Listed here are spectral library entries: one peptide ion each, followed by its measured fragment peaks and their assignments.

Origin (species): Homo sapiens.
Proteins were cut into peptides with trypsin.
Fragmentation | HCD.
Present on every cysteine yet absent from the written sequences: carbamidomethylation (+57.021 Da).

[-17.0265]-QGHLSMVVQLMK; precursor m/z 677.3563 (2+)
-----
m/z: 110.071 rel: 19 annotation: H immonium
m/z: 120.081 rel: 7
m/z: 129.102 rel: 12 annotation: y(1)-H2O
m/z: 130.086 rel: 6 annotation: y(1)-NH3
m/z: 133.086 rel: 4
m/z: 147.113 rel: 27 annotation: y(1)
m/z: 165.303 rel: 3
m/z: 190.641 rel: 4
m/z: 232.060 rel: 5
m/z: 262.129 rel: 5
m/z: 278.125 rel: 19 annotation: a(3)
m/z: 278.154 rel: 23 annotation: y(2)
m/z: 299.617 rel: 5
m/z: 306.120 rel: 100 annotation: b(3)
m/z: 391.204 rel: 37
m/z: 401.426 rel: 5
m/z: 419.203 rel: 33 annotation: b(4)
m/z: 488.226 rel: 19 annotation: b(5)-H2O
m/z: 506.235 rel: 33 annotation: b(5)
m/z: 519.297 rel: 9 annotation: y(4)
m/z: 618.362 rel: 10 annotation: y(5)
m/z: 619.264 rel: 7 annotation: b(6)-H2O
m/z: 637.277 rel: 11 annotation: b(6)
m/z: 658.358 rel: 10
m/z: 668.348 rel: 23 annotation: parent-H2O^2+
m/z: 708.355 rel: 7
m/z: 717.438 rel: 18 annotation: y(6)
m/z: 719.415 rel: 6
m/z: 735.819 rel: 6
m/z: 736.342 rel: 44 annotation: b(7)
m/z: 835.417 rel: 23 annotation: b(8)
m/z: 848.473 rel: 20 annotation: y(7)
m/z: 877.479 rel: 7
m/z: 935.504 rel: 69 annotation: y(8)
m/z: 963.471 rel: 32 annotation: b(9)
m/z: 1048.590 rel: 20 annotation: y(9)
m/z: 1134.498 rel: 8
m/z: 1306.715 rel: 7
-----
Conf.: 99%